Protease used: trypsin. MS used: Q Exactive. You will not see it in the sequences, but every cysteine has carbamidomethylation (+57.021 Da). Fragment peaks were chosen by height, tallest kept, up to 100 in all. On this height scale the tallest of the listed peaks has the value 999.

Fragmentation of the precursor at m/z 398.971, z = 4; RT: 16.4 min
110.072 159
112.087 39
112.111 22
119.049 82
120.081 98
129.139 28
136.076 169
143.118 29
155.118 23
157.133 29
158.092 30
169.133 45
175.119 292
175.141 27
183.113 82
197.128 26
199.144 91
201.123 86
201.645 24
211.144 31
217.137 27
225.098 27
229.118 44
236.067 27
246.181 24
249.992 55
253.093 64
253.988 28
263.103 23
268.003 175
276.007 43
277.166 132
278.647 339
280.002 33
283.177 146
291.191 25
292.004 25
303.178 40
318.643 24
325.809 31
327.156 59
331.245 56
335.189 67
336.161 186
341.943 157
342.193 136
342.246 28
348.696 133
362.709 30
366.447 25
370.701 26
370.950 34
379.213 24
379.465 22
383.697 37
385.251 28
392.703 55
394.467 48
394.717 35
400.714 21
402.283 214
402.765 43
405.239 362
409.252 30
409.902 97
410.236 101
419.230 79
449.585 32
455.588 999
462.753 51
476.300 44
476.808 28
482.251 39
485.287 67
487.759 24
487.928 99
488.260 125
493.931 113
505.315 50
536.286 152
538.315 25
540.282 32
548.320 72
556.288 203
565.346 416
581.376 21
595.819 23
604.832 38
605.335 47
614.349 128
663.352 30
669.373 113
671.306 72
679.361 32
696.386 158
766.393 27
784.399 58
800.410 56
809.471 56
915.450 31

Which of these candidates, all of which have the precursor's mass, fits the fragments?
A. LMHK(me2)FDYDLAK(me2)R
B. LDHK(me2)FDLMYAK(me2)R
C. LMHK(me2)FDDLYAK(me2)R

Best fit: B
Per candidate, the matched b and y ions number 9 for A, 21 for B and 11 for C.

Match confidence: high
Labelled peaks:
m/z 175.119: y1 +R
m/z 331.245: y2 +K(me2)
m/z 402.283: y3 +A
m/z 201.645: y3²⁺
m/z 565.346: y4 +Y
m/z 283.177: y4²⁺
m/z 696.386: y5 +M
m/z 348.696: y5²⁺
m/z 809.471: y6 +L
m/z 405.239: y6²⁺
m/z 462.753: y7²⁺ +D
m/z 536.286: y8²⁺ +F
m/z 614.349: y9²⁺ +K(me2)
m/z 409.902: y9³⁺
m/z 455.588: y10³⁺ +H
m/z 341.943: y10⁴⁺
m/z 493.931: y11³⁺ +D
m/z 370.701: y11⁴⁺
m/z 229.118: b2 +LD
m/z 669.373: b5 +HK(me2)F
m/z 335.189: b5²⁺
m/z 784.399: b6 +D
m/z 392.703: b6²⁺
m/z 158.092: y1-NH3
m/z 548.320: y4-NH3
m/z 679.361: y5-NH3
m/z 766.393: b6-H2O
m/z 383.697: b6-H2O²⁺
m/z 201.123: a2
m/z 394.467: precursor-H2O⁴⁺
m/z 394.717: precursor-NH3⁴⁺
m/z 225.098: internal DH-CO
m/z 253.093: internal DH
m/z 263.103: internal FD
m/z 419.230: internal K(me2)FD
m/z 556.288: internal DHK(me2)F
m/z 110.072: Imm-H
m/z 112.087: Imm-R-NH3
m/z 120.081: Imm-F
m/z 136.076: Imm-Y
m/z 342.193: y10⁴⁺ iso1
m/z 370.950: y11⁴⁺ iso1
m/z 410.236: y9³⁺ iso1